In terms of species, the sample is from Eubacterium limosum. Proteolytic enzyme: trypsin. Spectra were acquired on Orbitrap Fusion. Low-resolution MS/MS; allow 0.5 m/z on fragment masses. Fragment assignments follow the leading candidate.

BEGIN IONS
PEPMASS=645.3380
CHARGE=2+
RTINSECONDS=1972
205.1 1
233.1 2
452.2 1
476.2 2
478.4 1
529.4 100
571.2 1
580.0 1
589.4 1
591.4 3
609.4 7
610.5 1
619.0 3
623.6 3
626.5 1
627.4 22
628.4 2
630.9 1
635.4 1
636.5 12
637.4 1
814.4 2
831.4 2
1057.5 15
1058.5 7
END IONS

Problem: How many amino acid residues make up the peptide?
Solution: 11 residues in total.

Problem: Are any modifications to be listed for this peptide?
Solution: No modification to report.

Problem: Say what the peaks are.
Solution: a2+ 205.1; b2+ 233.1; y4+ 476.2; y9++ 529.4; precursor-H2O++ 636.5; y9+ 1057.5; y9+ M+1 1058.5

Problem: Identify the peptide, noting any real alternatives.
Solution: MTPEEIIETVK 99%

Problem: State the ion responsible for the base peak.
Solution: m/z 529.4 is y9++: the last 9 residues (PEEIIETVK), charge 2+.